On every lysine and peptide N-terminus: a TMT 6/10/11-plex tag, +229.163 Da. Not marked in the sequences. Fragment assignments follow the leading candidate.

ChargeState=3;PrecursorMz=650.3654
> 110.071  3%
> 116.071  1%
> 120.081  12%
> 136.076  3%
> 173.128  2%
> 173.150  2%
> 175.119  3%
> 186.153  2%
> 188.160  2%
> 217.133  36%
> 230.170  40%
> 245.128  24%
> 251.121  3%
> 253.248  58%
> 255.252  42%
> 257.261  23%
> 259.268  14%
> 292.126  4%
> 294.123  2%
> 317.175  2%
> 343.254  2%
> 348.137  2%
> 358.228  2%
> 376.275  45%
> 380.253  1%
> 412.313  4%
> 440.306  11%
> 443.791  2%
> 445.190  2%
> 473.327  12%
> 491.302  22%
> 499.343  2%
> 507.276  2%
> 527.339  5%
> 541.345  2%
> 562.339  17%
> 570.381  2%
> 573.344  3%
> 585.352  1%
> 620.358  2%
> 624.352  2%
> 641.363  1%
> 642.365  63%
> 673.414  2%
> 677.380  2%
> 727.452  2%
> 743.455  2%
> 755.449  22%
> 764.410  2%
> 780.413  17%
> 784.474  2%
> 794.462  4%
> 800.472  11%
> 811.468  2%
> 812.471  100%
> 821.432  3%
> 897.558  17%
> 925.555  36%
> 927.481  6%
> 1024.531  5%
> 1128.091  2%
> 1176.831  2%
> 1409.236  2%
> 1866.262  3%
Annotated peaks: imm. F (120.081) | int PF-CO (217.133) | intact tag (230.170) | int PF (245.128) | y1+ (376.275) | a2+ (412.313) | b2+ (440.306) | y2+ (491.302) | a3+ (499.343) | b3+ (527.339) | y3+ (562.339) | b4-H2O+ (624.352) | b4+ (642.365) | a5+ (727.452) | b5+ (755.449) | y5+ (780.413) | a6+ (784.474) | b6-H2O+ (794.462) | b6+ (812.471) | a7+ (897.558) | b7+ (925.555) | y6+ (927.481) | y7+ (1024.531)
Putative peptide: PLSDLGLPFMSADK (confidence 0.99)
Theoretical neutral mass: 1948.0745 Da | Share of listed intensity explained: 68% | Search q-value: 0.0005 | Neutral mass: 1948.074 Da | Stretches of unproven order: P1-L2, M10-S11

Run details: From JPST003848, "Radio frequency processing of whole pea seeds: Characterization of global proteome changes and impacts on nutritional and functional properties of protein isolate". The sample material stems from Lathyrus oleraceus subsp. oleraceus. Recorded for this sample: material: seed protein isolate. Digestion of the proteins employed trypsin. Source instrument: Q Exactive.